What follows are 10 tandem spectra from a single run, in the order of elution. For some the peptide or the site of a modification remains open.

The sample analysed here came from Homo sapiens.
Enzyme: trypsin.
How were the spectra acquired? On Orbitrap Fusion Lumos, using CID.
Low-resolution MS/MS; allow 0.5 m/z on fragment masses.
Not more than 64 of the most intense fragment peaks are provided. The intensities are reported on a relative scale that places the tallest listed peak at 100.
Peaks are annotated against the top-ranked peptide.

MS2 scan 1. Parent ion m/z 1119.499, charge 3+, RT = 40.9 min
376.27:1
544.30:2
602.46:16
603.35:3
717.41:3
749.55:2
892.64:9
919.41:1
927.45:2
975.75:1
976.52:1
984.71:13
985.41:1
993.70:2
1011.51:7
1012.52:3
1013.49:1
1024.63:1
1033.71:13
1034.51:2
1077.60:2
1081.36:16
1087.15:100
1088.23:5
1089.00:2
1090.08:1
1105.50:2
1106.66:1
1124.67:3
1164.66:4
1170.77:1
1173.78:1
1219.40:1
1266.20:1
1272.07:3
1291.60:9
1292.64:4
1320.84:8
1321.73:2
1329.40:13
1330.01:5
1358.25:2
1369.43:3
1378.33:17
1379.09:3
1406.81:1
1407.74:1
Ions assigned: 602.46 y3+, 717.41 y4+, 1291.60 y10+, 544.30 b3+, 1011.51 b8+, 892.64 b13++, 1033.71 b15++, 1320.84 b21++, 1378.33 b22++, 1124.67 y17-H3PO4++, 1164.66 y17-H2O++, 1358.25 y22-H3PO4++, 984.71 b15-H3PO4++, 1077.60 b17-H3PO4++, 1329.40 b22-H3PO4++, 1087.15 p-H3PO4+++, 603.35 y3+ M+1, 1012.52 b8+ M+1, 1292.64 y10+ M+1
Peptide call: [+229.1629]-EGQPSPADEK[+229.1629]GNDS[+79.9663]DGEGESDDPEK[+229.1629]
Assignment confidence: leaning
Other possibilities: [+229.1629]-EGQPS[+79.9663]PADEK[+229.1629]GNDSDGEGESDDPEK[+229.1629], doubtful
Localization is not certain.

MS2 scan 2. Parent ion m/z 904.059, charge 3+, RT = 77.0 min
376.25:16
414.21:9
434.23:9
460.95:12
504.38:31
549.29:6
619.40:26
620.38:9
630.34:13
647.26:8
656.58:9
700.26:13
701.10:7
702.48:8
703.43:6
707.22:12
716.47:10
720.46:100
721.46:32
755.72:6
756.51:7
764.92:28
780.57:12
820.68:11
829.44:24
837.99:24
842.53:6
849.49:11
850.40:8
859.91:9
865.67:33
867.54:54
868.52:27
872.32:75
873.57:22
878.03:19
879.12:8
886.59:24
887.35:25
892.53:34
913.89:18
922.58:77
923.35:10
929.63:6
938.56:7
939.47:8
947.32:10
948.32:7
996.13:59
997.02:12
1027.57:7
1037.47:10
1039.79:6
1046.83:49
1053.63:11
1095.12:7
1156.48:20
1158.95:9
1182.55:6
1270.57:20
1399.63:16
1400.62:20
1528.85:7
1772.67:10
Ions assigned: no ion series assigned
Peptide call: no peptide assigned

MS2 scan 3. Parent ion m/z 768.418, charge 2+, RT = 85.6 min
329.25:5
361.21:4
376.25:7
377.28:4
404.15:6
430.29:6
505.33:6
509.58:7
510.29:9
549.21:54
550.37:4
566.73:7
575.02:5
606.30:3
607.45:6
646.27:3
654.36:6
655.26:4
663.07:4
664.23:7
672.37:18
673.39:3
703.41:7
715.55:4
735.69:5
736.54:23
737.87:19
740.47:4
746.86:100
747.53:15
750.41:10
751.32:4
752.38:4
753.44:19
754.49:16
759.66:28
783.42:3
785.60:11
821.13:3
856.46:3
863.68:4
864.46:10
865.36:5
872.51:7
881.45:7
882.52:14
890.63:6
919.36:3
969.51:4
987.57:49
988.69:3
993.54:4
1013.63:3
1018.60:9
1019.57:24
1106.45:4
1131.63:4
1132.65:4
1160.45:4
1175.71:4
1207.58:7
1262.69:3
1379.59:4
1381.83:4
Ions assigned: 549.21 y5+, 664.23 y6+, 376.25 y7++, 864.46 y8+, 993.54 y9+, 1106.45 y10+, 1207.58 y11+, 329.25 b1+, 430.29 b2+, 672.37 b4+, 785.60 b5+, 872.51 b6+, 987.57 b7+, 1131.63 b9+, 1262.69 b10+, 646.27 y6-H2O+, 654.36 b4-H2O+, 969.51 b7-H2O+, 759.66 p-H2O++, 550.37 y5+ M+1, 673.39 b4+ M+1, 865.36 y8+ M+1, 988.69 b7+ M+1
Peptide call: [+229.1629]-VTLELSN[+0.9840]GSMVR
Assignment confidence: confident

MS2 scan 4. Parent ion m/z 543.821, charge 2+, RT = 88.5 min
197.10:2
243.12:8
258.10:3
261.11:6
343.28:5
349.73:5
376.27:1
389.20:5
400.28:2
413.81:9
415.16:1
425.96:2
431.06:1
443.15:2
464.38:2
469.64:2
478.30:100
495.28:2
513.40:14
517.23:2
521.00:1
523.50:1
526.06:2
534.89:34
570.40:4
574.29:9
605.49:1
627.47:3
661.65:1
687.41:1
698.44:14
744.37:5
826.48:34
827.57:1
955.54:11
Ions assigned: 261.11 y2+, 389.20 y3+, 517.23 y5+, 574.29 y6+, 744.37 y8+, 343.28 b1+, 400.28 b2+, 513.40 b3+, 570.40 b4+, 627.47 b5+, 698.44 b6+, 826.48 b7+, 955.54 b8+, 243.12 y2-H2O+, 534.89 p-H2O++, 827.57 b7+ M+1
Peptide call: [+229.1629]-LGIGGAQEL
Assignment confidence: confident

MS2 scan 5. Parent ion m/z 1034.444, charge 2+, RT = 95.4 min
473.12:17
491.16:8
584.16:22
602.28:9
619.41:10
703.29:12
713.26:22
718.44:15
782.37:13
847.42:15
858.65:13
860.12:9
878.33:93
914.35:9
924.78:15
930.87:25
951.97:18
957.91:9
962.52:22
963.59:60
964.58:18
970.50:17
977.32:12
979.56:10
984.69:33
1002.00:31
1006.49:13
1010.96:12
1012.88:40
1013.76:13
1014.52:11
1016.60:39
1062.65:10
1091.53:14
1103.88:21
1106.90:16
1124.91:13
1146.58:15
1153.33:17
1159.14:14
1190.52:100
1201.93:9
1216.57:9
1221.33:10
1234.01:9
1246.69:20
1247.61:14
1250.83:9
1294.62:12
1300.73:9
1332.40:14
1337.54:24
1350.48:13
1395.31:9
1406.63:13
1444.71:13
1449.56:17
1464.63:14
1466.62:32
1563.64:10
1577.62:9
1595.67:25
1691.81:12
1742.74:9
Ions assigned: 473.12 y3+, 878.33 y6+, 977.32 y7+, 1221.33 y9+, 1350.48 y10+, 1449.56 y11+, 1577.62 y12+, 491.16 b2+, 619.41 b3+, 718.44 b4+, 847.42 b5+, 962.52 b6+, 1091.53 b7+, 1190.52 b8+, 1337.54 b9+, 1466.62 b10+, 1595.67 b11+, 1742.74 b12+, 584.16 y4-H2O+, 713.26 y5-H2O+, 602.28 b3-NH3+ or y4+
Peptide call: [+229.1629]-M[+15.9949]NQVEDEVFEEFC[+47.9847]R
Assignment confidence: fairly confident

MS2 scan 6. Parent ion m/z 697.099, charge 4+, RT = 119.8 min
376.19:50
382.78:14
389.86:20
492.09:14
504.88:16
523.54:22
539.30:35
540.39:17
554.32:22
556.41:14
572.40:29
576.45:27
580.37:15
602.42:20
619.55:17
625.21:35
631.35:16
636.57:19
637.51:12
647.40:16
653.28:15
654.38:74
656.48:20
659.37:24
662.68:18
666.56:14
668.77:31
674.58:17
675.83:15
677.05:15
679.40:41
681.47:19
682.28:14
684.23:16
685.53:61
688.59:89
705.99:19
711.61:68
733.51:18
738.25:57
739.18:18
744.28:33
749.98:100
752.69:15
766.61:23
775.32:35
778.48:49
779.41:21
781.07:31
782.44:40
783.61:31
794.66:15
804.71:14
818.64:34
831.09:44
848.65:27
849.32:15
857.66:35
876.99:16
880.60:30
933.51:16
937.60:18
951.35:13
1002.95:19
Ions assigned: 376.19 y1+, 539.30 y2+, 654.38 y3+, 782.44 y4+, 738.25 y10++, 831.09 y11++, 880.60 y12++, 572.40 b4+, 656.48 b10++, 554.32 b4-H2O+
Peptide call: [+229.1629]-ALGTPNNEVWPEVESLQDYK[+229.1629] and a calcium ion in place of two protons (+37.947 Da), position not fixed by the fragments
Assignment confidence: fairly confident

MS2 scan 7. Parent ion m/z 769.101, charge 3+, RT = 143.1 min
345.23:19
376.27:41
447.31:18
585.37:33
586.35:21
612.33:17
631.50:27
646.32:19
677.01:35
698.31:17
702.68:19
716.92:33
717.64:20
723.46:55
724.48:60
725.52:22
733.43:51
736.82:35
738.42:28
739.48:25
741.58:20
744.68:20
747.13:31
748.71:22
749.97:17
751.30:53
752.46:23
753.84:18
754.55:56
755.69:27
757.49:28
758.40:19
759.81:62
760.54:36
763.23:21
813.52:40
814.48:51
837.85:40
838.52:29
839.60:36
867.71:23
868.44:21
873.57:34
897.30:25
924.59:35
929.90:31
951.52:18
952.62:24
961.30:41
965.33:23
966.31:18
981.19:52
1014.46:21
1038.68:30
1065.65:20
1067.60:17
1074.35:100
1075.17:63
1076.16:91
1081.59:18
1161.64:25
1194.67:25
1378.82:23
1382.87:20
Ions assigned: no ion series assigned
Peptide call: not identified

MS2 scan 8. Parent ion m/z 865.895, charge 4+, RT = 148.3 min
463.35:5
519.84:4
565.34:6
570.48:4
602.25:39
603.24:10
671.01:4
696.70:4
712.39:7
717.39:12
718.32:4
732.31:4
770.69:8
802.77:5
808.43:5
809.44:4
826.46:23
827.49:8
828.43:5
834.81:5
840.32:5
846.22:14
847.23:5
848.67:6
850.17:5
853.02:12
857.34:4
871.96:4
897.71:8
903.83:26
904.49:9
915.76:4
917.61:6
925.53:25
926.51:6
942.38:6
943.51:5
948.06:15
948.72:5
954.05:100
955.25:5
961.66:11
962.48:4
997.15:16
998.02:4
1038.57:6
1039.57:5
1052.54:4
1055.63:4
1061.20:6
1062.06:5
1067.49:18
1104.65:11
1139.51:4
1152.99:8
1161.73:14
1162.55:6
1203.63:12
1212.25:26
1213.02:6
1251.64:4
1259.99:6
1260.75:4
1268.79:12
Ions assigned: 602.25 y5+, 717.39 y6+, 961.66 y16++, 997.15 y17++, 1104.65 y19++, 1161.73 y20++, 1212.25 y21++, 1268.79 y22++, 565.34 b3+, 712.39 b4+, 826.46 b5+, 925.53 b6+, 1038.57 b7+, 808.43 b5-H2O+, 603.24 y5+ M+1, 718.32 y6+ M+1, 827.49 b5+ M+1, 926.51 b6+ M+1, 1039.57 b7+ M+1
Peptide call: [+229.1629]-STFFNVLTNSQASAENFPFC[+57.0215]TIDPNESR and a calcium ion in place of two protons (+37.947 Da), position not fixed by the fragments
Assignment confidence: tentative

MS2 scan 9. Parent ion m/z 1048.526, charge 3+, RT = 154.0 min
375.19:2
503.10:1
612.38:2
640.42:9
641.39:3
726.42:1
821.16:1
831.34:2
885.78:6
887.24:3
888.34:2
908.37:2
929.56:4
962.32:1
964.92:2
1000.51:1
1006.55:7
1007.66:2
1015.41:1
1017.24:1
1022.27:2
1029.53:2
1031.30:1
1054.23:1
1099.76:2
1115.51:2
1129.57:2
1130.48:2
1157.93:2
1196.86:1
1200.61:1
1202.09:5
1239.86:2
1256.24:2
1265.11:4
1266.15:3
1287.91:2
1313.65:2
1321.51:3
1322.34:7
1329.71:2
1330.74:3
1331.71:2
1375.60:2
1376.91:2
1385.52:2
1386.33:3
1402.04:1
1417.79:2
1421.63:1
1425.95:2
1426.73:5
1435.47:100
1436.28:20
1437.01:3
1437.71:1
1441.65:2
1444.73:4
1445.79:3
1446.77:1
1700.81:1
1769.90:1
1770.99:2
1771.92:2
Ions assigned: 1115.51 y10+, 640.42 b4+, 1329.71 b10+, 1444.73 b11+, 1769.90 b14+, 1129.57 b19++, 1265.11 b22++, 1426.73 b11-H2O+, 1425.95 b25-H2O++, 641.39 b4+ M+1, 1445.79 b11+ M+1
Peptide call: [+229.1629]-ITPVPFNTTEDPDISTADLGDVLQVPC[+57.0215]
Assignment confidence: fairly confident

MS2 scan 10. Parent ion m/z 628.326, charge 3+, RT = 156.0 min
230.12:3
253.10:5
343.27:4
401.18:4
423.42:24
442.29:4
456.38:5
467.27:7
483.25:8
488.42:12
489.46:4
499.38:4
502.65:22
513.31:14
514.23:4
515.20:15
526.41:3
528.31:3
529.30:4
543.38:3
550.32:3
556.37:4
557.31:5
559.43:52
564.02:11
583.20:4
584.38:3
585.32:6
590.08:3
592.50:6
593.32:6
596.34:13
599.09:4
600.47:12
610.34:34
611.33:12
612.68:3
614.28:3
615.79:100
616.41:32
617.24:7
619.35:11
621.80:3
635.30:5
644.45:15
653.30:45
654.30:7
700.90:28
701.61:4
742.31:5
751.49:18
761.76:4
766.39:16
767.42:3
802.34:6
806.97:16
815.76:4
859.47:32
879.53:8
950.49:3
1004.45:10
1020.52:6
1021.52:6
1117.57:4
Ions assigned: 253.10 y2+, 483.25 y4+, 596.34 y5+, 653.30 y6+, 766.39 y7+, 879.53 y8+, 950.49 y9+, 802.34 b6+, 1004.45 b8+, 502.65 b8++, 1117.57 b9+, 559.43 b9++, 615.79 b10++, 644.45 b11++, 700.90 b12++, 751.49 b13++, 859.47 b15++, 499.38 b3-H2O+, 550.32 b9-H2O++, 806.97 b14-H2O++, 654.30 y6+ M+1, 767.42 y7+ M+1
Peptide call: [+229.1629]-EGTIGDMAILGITESF
Assignment confidence: fairly confident